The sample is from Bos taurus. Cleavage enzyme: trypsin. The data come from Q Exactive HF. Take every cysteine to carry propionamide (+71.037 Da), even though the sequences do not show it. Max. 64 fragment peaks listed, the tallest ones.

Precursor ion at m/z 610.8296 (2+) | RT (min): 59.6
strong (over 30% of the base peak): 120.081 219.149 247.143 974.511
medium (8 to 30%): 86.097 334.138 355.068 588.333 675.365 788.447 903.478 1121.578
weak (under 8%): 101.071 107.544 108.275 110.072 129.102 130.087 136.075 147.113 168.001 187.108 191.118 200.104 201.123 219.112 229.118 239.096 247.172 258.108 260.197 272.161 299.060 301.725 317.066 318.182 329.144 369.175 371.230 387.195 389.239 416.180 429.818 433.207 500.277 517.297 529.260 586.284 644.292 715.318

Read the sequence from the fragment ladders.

Given a precursor m/z of 610.8296 and a charge of 2+, the neutral mass equals 1219.645 Da.

Series: y; read from: C-terminus; start: water plus a proton (19.018):
y1 147.113: +128.095 = K
y2 260.197: +113.084 = L/I
y3 389.239: +129.042 = E
y4 517.297: +128.058 = Q
y5 588.333: +71.036 = A
y6 675.365: +87.032 = S
y7 788.447: +113.082 = L/I
y8 903.478: +115.031 = D
y9 974.511: +71.033 = A
y10 1121.578: +147.067 = F
MH+ exceeds the last y ion by 99.07, corresponding to V

For the b series, read from the N-terminus and start from a proton (1.007):
b2 247.143: +246.136 = possibly F + V
b3 318.182: +71.039 = A
b4 433.207: +115.025 = D

Result: VFADLSAQELK, 1219.645 Da (calculated). Note that the steps do not separate L from I.

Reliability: 99%
Fragment matches: imm L/I 86.10 | imm Q 101.07 | imm F 120.08 | y1-18 129.10 | y1-17 130.09 | y1 147.11 | int FA-28 191.12 | int AQ 200.10 | int LS 201.12 | int FA 219.11 | a2 219.15 | int DL 229.12 | b2 247.14 | int QE 258.11 | y2 260.20 | int LSA 272.16 | b3 318.18 | int AQE 329.14 | int FAD 334.14 | y3-18 371.23 | y3 389.24 | b4 433.21 | y4 517.30 | y5 588.33 | y6 675.37 | y7 788.45 | y8 903.48 | y9 974.51 | y10 1121.58